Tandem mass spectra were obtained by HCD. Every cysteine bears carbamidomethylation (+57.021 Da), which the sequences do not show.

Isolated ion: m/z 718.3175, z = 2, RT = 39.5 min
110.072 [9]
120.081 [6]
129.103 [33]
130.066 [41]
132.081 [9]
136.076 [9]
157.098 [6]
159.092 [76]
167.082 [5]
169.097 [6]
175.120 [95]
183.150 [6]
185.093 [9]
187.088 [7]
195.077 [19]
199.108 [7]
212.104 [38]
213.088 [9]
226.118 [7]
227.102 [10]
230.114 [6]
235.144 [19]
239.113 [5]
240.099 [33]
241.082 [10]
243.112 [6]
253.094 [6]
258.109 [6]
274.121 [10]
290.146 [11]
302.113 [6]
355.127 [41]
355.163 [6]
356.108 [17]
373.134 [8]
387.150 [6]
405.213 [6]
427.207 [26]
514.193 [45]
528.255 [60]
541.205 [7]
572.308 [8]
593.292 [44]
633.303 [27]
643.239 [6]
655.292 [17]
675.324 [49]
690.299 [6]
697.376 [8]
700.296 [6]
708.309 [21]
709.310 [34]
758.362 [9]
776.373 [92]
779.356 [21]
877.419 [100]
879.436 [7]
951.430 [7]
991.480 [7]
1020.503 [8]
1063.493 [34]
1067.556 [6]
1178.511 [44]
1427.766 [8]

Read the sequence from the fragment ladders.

The uncharged mass of the precursor at m/z 718.3175 (2+) is 1434.620 Da.

y fragments, read from the C-terminus, starting with one water and one proton (19.018):
y1 175.120: +156.102 = R
y2 290.146: +115.026 = D
y3 427.207: +137.061 = H
y4 528.255: +101.048 = T
y5 675.324: +147.069 = F
y6 776.373: +101.049 = T
y7 877.419: +101.046 = T
y8 1063.493: +186.074 = W
y9 1178.511: +115.018 = D
Step from the final y ion to the whole peptide (MH+): 257.12 = possibly A + W, or E + Q

b ladder, starting at 1.007 for a proton, read from the N-terminus:
b2 258.109: +257.102 = possibly A + W, or C(+57.02) + P, or E + Q
b3 373.134: +115.025 = D

Reading, N- to C-terminus: (257.102 Da)DWTTFTHDR (unresolved stretches are given as masses).

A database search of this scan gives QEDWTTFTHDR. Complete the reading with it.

QE accounts for the 257.102 gap (calc. 257.101).
Total: 1434.616 Da calculated, 1434.620 Da from the precursor.

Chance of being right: 0.99
Peak labels: 877.419: y7, 175.120: y1, 776.373: y6, 159.092: imm(W), 528.255: y4, 675.324: y5, 1178.511: y9, 355.127: b3-H2O, 709.310: precursor-H2O++, 1063.493: y8, 240.099: b2-H2O, 427.207: y3, 356.108: b3-NH3, 290.146: y2, 241.082: b2-NH3, 274.121: int. DW-CO, 758.362: y6-H2O, 110.072: imm(H), 373.134: b3, 541.205: b4-H2O, 253.094: int. HD, 230.114: a2, 302.113: int. DW, 258.109: b2, 643.239: b5-NH3, 120.081: imm(F), 239.113: int. TH